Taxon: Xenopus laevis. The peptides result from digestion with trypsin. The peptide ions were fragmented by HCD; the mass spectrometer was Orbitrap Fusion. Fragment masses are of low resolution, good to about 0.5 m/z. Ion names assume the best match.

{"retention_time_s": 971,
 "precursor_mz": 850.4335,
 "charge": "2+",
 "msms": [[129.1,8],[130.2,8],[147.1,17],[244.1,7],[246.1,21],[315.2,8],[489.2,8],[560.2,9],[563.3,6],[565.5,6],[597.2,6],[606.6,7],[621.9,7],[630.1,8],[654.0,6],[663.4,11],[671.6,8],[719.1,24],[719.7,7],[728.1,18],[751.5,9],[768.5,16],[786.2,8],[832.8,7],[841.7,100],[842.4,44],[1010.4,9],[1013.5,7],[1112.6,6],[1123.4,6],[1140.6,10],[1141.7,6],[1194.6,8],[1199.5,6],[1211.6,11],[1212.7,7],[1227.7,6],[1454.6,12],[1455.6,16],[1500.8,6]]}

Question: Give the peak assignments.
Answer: 147.1 (y1), 246.1 (y2), 489.2 (y4), 560.2 (y5), 1500.8 (y13), 786.2 (y14++), 1140.6 (b10), 1211.6 (b11), 663.4 (b12++), 1454.6 (b13), 129.1 (y1-H2O), 130.2 (y1-NH3), 1010.4 (b9-NH3), 1123.4 (b10-NH3), 1194.6 (b11-NH3), 768.5 (b14-H2O++), 1112.6 (a10), 841.7 (parent-H2O++), 842.4 (parent-NH3++), 1141.7 (b10 M+1), 1212.7 (b11 M+1)

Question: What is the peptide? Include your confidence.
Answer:
1) QALEGERNELANEVK | secure

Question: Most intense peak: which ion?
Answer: The peak at m/z 841.7 belongs to parent-H2O++, i.e. the whole peptide after loss of water.

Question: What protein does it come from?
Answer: Myosin-9 (myh9.L, O93522), residues 1220 to 1234; number of other genes with the same peptide: 2.

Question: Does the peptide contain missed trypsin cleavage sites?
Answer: Total missed: 1 (after R7).